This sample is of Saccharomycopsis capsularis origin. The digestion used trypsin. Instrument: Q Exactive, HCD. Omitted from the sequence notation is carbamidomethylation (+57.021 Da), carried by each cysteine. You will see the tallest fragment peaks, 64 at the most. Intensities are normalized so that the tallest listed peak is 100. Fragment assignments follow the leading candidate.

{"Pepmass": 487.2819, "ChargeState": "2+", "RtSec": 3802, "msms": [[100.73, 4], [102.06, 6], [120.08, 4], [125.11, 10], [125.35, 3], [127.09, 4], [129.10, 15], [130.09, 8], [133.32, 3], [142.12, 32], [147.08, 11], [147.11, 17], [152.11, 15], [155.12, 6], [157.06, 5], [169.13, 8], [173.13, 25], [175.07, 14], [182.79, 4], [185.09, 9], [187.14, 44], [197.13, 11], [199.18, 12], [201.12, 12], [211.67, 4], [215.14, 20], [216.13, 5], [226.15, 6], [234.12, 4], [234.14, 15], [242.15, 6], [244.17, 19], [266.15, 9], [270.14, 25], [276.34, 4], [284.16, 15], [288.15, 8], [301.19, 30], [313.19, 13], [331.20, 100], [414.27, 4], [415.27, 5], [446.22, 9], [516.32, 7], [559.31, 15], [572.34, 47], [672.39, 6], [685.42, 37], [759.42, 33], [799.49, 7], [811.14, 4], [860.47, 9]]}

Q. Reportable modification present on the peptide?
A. No modification to report.

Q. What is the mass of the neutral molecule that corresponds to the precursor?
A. It comes to 972.549 Da, via (m/z − 1.00728) × 2.

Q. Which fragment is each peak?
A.
y1: 147.11
y2: 234.14
y3: 331.20
y4: 446.22
y5: 559.31
y6: 672.39
y8: 860.47
b2: 201.12
y1-H2O: 129.10
y1-NH3: 130.09
y2-H2O: 216.13
y3-H2O: 313.19
b3-H2O: 284.16
a2: 173.13

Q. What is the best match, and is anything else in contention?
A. LSTLLDPSK (0.99)

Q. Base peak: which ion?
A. The signal at m/z 331.20 is annotated y3: the last 3 residues (PSK), charge 1+.

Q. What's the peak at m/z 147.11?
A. Identity of m/z 147.11: y1 - the last residue (K), charge 1+.

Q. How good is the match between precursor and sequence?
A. With a calculated m/z of 487.2819, the error comes to +0.1 ppm.

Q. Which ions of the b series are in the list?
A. b2.